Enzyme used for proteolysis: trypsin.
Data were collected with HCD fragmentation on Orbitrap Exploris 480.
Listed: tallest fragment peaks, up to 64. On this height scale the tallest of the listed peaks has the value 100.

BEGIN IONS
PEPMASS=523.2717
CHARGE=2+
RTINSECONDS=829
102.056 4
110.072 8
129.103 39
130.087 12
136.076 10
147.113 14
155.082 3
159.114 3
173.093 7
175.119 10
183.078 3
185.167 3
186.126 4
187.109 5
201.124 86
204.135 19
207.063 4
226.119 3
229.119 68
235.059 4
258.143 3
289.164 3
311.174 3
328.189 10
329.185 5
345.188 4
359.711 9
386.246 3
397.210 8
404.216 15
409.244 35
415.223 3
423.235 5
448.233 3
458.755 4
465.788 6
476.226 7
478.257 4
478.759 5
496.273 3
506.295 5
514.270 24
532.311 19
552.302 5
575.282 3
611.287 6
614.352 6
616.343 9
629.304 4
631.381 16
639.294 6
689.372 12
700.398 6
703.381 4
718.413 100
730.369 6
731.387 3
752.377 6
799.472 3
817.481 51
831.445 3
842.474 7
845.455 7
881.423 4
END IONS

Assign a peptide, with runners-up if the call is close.
EAGVHYLEK
Estimated probability: 99%

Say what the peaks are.
m/z 102.056: a1
m/z 110.072: imm H
m/z 129.103: y1-H2O
m/z 130.087: y1-NH3
m/z 136.076: imm Y
m/z 147.113: y1
m/z 173.093: a2
m/z 183.078: b2-H2O
m/z 258.143: y2-H2O
m/z 345.188: y5^2
m/z 423.235: y7^2
m/z 458.755: y8^2
m/z 476.226: b5-H2O
m/z 514.270: precursor-H2O^2
m/z 552.302: y4
m/z 639.294: b6-H2O
m/z 689.372: y5
m/z 752.377: b7-H2O
m/z 845.455: y7
m/z 881.423: b8-H2O
Probable co-eluting peptide: DLVSVKAEGK, charge 2, m/z 523.30; its peaks: y2 204.135, b2 229.119, b3 328.189, y4 404.216, b4 415.223, y5 532.311, y6 631.381, y7 718.413, y8 817.481, b8 842.474